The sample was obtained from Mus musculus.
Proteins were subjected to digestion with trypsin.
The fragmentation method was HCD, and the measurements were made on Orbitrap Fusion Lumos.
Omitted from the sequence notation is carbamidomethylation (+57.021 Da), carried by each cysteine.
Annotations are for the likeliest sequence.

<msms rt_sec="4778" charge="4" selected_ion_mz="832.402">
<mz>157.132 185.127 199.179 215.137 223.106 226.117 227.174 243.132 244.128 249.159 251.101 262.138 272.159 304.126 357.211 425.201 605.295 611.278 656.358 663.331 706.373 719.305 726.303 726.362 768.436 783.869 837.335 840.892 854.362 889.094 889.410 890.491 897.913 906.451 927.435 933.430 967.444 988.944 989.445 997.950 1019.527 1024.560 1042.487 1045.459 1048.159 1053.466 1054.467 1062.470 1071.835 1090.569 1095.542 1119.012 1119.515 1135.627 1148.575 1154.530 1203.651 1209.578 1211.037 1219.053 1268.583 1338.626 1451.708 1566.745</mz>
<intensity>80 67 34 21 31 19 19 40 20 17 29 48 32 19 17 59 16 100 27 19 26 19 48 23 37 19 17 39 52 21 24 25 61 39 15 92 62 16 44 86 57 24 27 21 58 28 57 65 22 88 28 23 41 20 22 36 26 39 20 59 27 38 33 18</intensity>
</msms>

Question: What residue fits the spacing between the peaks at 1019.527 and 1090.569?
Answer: For a gap of 71.042, the match is alanine (A), with residue mass 71.037.

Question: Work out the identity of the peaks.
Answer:
- a2, 157.132
- b2, 185.127
- int(LE-CO), 215.137
- int(SY-CO), 223.106
- int(LE), 243.132
- y2-H2O, 244.128
- int(SY), 251.101
- y2, 262.138
- b3, 272.159
- int(LDK), 357.211
- y3, 425.201
- y9 2+, 605.295
- y4, 611.278
- b6, 663.331
- y5, 726.303
- y11 2+, 726.362
- y12 2+, 783.869
- y6-NH3, 837.335
- y13 2+, 840.892
- y6, 854.362
- b8, 890.491
- y14 2+, 897.913
- y15 2+, 933.430
- y7, 967.444
- y16-H2O 2+, 988.944
- y16-NH3 2+, 989.445
- y16 2+, 997.950
- b9, 1019.527
- y26 3+, 1048.159
- y17-H2O 2+, 1053.466
- y17 2+, 1062.470
- y27 3+, 1071.835
- b10, 1090.569
- y8, 1095.542
- y18 2+, 1119.012
- y18 2+ 13C, 1119.515
- y19 2+, 1154.530
- b11, 1203.651
- y9, 1209.578
- y20 2+, 1219.053
- y21 2+, 1268.583
- y10, 1338.626
- y11, 1451.708
- y12, 1566.745

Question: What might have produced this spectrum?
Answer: LASYLDKVQ(deam)ALEEANNDLENKIQDWYDK
Match confidence: 0.99
Not ruled out: none

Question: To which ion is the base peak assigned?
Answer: Peak at m/z 611.278, assigned y4: the last 4 residues (WYDK), charge 1+.

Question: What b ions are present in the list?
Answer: b2, b3, b6, b8, b9, b10 and b11.